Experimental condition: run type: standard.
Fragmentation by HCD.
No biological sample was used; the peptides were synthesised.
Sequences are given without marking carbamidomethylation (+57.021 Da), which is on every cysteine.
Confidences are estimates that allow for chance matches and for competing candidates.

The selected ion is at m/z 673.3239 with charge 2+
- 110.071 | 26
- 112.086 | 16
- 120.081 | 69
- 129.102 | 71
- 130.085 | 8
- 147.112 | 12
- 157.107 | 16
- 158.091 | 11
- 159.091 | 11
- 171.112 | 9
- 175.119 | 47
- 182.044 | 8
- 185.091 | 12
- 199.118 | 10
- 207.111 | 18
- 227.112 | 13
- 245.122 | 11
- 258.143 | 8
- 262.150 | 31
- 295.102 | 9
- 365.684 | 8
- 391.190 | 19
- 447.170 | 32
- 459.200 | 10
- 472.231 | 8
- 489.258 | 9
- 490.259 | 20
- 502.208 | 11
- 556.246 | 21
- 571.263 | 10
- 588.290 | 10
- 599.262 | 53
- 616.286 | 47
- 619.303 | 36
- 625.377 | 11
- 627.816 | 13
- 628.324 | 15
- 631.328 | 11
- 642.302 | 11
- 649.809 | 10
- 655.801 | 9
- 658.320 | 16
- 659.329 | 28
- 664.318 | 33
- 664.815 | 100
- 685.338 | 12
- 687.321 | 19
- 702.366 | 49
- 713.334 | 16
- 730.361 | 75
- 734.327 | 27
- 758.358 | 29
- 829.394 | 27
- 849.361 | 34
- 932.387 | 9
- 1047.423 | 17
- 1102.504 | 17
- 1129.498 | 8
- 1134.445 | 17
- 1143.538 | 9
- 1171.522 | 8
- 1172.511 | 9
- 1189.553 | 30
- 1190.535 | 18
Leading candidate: RSSWAAAPPCSR
Reliability: 99%
Alternatives: -
Chemical formula: C56H88N20O17S
Explained intensity: 55%
Measured neutral mass: 1344.633 Da
Order taken from the database: S3-W4, P8-C10
Assignments: 112.086 is Imm-R-17, 157.107 is y1-18, 158.091 is y1-17, 159.091 is Imm-W, 175.119 is y1, 227.112 is b2-17, 245.122 is y2-17, 262.150 is y2, 365.684 is b7(2+), 502.208 is y4-17, 571.263 is b5-17, 588.290 is b5, 599.262 is y5-17, 616.286 is y5, 631.328 is a6, 642.302 is b6-17, 659.329 is b6, 664.318 is precursor-18(2+), 664.815 is precursor-17(2+), 687.321 is y6, 702.366 is a7, 713.334 is b7-17, 730.361 is b7, 758.358 is y7, 829.394 is y8, 1102.504 is y10, 1143.538 is a11, 1171.522 is b11, 1172.511 is y11-17, 1189.553 is y11